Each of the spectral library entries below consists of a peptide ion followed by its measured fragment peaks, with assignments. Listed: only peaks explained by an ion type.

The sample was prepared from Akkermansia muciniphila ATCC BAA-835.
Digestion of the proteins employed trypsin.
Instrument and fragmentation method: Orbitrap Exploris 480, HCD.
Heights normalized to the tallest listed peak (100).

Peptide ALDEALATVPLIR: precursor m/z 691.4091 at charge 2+
102.055; 10 immonium E
157.134; 24 a2
158.092; 7 y1-NH3
175.119; 11 y1
185.129; 19 b2
229.119; 6 int. LD
245.077; 14 int. DE
300.154; 18 b3
316.114; 30 int. DEA
429.197; 15 b4
481.314; 10 y4-NH3
482.227; 6 b5-H2O
498.341; 37 y4
500.234; 20 b5
597.410; 21 y5
613.316; 7 b6
698.457; 60 y6
769.495; 100 y7
882.581; 67 y8
953.616; 32 y9
1082.666; 12 y10
1197.683; 17 y11
Confidence: confident, 99%

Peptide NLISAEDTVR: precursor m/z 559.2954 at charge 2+
102.055; 3 immonium E
175.119; 6 y1
183.113; 8 int. IS-H2O
199.181; 3 int. LI-CO
200.139; 65 a2
201.124; 2 int. IS
227.177; 1 int. LI
228.134; 37 b2
323.209; 2 b3-H2O
324.195; 2 b3-NH3
341.219; 18 b3
375.234; 9 y3
473.232; 2 y4-NH3
490.262; 6 y4
602.277; 4 y5-NH3
619.306; 8 y5
690.343; 17 y6
759.369; 4 y7-H2O
777.374; 100 y7
872.442; 3 y8-H2O
890.460; 68 y8
Confidence: confident, 99%